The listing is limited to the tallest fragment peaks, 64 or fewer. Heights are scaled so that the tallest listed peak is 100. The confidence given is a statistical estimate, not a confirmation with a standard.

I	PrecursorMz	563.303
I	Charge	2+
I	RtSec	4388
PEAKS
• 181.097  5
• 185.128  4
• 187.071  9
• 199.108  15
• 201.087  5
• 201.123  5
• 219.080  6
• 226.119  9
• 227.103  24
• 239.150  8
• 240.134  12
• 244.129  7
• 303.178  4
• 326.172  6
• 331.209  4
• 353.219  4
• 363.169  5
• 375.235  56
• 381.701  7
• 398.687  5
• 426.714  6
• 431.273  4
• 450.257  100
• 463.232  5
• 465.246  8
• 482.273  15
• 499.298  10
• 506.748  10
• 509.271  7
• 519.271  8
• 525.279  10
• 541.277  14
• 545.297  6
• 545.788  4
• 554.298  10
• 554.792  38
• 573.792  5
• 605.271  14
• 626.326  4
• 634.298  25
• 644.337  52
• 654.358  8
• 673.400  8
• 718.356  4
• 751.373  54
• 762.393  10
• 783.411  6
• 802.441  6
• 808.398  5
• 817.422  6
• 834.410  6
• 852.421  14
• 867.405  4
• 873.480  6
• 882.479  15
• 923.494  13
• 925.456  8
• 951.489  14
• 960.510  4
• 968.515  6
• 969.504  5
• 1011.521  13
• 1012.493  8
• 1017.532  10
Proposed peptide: PEVRPGDTVR [0.99]
PTMs: none | Explained intensity: 60% | Source protein: Large ribosomal subunit protein bL19 (rplS, Q8KD91) | Organism: Chlorobaculum tepidum | Precursor neutral mass: 1124.591 Da | Cleavage: one end was not made by the enzyme | Residues whose order the peaks leave open: P1-E2, P5-D7
Ion assignments: 375.24: y3 +TVR, 644.34: y6 +PGD, 450.26: y8++ +VR, 227.10: b2 +PE, 326.17: b3 +V, 482.27: b4 +R, 751.37: b7 +PGD, 852.42: b8 +T, 426.71: b8++, 951.49: b9 +V, 626.33: y6-H2O, 783.41: y7-NH3, 882.48: y8-NH3, 1011.52: y9-NH3, 465.25: b4-NH3, 834.41: b8-H2O, 199.11: a2, 923.49: a9, 554.30: precursor-H2O++, 554.79: precursor-NH3++, 201.12: int(TV)

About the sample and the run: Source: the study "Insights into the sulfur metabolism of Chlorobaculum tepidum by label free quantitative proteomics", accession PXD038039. Source organism: Chlorobaculum tepidum TLS. Recorded for this sample: material: whole cell lysate; time: 20 hours post incubation. Protease for the digest: trypsin. Fragmentation technique: HCD.